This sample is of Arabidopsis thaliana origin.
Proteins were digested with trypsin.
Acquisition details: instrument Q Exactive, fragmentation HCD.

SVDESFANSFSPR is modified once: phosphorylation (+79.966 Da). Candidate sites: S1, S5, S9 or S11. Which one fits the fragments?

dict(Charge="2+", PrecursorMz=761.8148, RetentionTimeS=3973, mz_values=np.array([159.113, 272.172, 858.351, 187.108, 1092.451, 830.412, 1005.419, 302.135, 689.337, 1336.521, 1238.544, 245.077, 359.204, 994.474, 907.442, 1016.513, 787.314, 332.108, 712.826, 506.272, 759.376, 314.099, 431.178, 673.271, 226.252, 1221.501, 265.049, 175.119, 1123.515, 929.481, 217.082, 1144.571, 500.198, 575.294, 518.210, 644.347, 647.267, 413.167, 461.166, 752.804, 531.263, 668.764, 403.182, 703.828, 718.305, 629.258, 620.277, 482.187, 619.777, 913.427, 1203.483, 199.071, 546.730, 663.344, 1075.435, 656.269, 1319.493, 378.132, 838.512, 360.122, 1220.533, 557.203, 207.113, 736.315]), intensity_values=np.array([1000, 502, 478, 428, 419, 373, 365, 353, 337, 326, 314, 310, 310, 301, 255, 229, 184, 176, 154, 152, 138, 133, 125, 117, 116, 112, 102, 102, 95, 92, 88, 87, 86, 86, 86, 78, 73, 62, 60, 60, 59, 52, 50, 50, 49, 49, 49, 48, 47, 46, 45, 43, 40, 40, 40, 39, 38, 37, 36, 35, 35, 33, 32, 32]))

Take y3 at 359.204 and y4 at 506.272: this evidence fits S9 and not S11. Ion evidence (y6 at 787.314, y7 at 858.351 and y8 at 1005.419) fits S9, not S5. A modification at S9 accounts for b2 at 187.108, y7 at 858.351 and y9 at 1092.451, whereas one at S1 does not. The peptide is SVDESFANS(+79.97)FSPR, with the modification on S9.

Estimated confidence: firm, 99%
Explained peaks: 159.113: a2; 175.119: y1; 187.108: b2; 199.071: internal ES-H2O; 217.082: internal ES; 245.077: internal DE; 272.172: y2; 302.135: b3; 314.099: internal DES-H2O; 332.108: internal DES; 359.204: y3; 403.182: a4; 413.167: b4-H2O; 431.178: b4; 500.198: b5-H2O; 506.272: y4; 518.210: b5; 546.730: y9^2; 575.294: y5-H3PO4; 619.777: y11-H3PO4^2; 620.277: y11-H3PO4^2+i; 647.267: b6-H2O; 668.764: y11^2; 673.271: y5; 689.337: y6-H3PO4; 712.826: precursor-H3PO4^2; 718.305: y12^2; 736.315: b7; 752.804: precursor-H2O^2; 787.314: y6; 858.351: y7; 907.442: y8-H3PO4; 994.474: y9-H3PO4; 1005.419: y8; 1075.435: y9-NH3; 1092.451: y9; 1123.515: y10-H3PO4; 1203.483: y10-H2O; 1221.501: y10; 1238.544: y11-H3PO4; 1319.493: y11-NH3; 1336.521: y11